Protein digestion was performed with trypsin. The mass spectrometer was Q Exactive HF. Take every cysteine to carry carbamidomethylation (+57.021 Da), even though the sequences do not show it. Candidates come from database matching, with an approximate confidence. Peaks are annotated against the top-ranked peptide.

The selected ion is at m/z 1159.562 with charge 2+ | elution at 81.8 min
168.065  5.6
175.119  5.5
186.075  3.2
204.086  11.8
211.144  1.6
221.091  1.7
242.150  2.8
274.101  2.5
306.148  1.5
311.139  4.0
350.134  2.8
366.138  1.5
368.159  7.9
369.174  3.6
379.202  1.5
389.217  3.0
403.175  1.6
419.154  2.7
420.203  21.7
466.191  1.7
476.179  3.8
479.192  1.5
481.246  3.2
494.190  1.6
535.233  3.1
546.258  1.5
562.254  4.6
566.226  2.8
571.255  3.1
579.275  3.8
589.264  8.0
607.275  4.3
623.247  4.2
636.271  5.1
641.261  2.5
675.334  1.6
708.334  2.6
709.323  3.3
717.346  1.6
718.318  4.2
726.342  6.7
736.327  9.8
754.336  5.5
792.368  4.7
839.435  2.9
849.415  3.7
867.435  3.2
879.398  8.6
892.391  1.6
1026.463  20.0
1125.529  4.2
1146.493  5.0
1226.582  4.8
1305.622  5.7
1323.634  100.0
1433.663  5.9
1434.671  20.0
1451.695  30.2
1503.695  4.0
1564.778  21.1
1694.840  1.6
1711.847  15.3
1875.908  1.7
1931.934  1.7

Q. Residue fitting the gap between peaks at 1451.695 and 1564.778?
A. A difference of 113.083 is observed; it matches leucine or isoleucine (L/I), residue mass 113.084.

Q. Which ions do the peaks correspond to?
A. 175.119: y1; 221.091: internal GY; 242.150: internal IQ; 274.101: internal GSE; 311.139: internal YF; 350.134: internal EGY; 368.159: internal GYF; 369.174: b4-H2O; 389.217: internal FIQ; 403.175: y3-NH3; 420.203: y3; 481.246: internal GYFI; 535.233: y4; 579.275: a6; 589.264: b6-H2O; 607.275: b6; 636.271: y5; 718.318: y6-NH3; 726.342: y13++; 736.327: b7-H2O; 754.336: b7; 792.368: y7; 839.435: a8; 849.415: b8-H2O; 867.435: b8; 879.398: y8; 1026.463: y9; 1125.529: y10; 1226.582: y11; 1305.622: y12-H2O; 1323.634: y12; 1434.671: y13-NH3; 1451.695: y13; 1564.778: y14; 1694.840: y15-NH3; 1711.847: y15; 1931.934: y17

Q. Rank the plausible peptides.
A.
1) LGSEGYFIQPTVFSGVTDNMR - 99%

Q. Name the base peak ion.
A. You are looking at y12 at m/z 1323.634, which corresponds to the last 12 residues (PTVFSGVTDNMR), charge 1+.

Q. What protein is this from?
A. Aldehyde dehydrogenase (DPMN_143499, A0A9D4GH85), residues 370 to 390.